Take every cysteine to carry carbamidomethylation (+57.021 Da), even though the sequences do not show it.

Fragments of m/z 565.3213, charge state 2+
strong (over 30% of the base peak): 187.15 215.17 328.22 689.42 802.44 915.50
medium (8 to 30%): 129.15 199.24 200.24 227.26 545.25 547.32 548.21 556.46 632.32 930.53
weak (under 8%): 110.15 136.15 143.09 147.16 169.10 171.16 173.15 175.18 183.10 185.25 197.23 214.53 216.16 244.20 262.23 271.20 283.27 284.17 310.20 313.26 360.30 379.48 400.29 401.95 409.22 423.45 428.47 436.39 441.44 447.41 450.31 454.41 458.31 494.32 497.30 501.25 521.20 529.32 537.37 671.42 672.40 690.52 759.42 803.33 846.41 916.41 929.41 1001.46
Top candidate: TIILGSGQNAR 0.99
Elemental formula: C47H84N16O16
Monoisotopic mass: 1128.6251 Da
Precursor error: +2.6 ppm
Bonds covered: 7 of 10
Assigned peaks: 175.18 y1 | 187.15 a2 | 197.23 b2-H2O | 215.17 b2 | 310.20 b3-H2O | 328.22 b3 | 360.30 y3 | 423.45 b4-H2O | 441.44 b4 | 458.31 y9++ | 545.25 y5 | 556.46 prec-H2O++ | 632.32 y6 | 671.42 y7-H2O | 689.42 y7 | 690.52 y7 M+1 | 802.44 y8 | 803.33 y8 M+1 | 915.50 y9 | 916.41 y9 M+1

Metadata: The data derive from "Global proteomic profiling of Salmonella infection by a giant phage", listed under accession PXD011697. Sample organism: Salmonella phage SPN3US. The study asks whether mass spectrometry can characterise the proteome of the giant Salmonella phage SPN3US during liquid infection of Salmonella Typhimurium. Cultures were infected with phage or mock-infected with buffer and sampled at several time points after infection. Whole-cell proteins were separated by SDS-PAGE and each lane was cut into slices for LC-MS/MS. Conditions of this sample: material: cells; medium: M9CA medium with glucose. Cleaved with trypsin. Instrument | Orbitrap Fusion Lumos. MS2 resolution: low (0.5 m/z tolerance).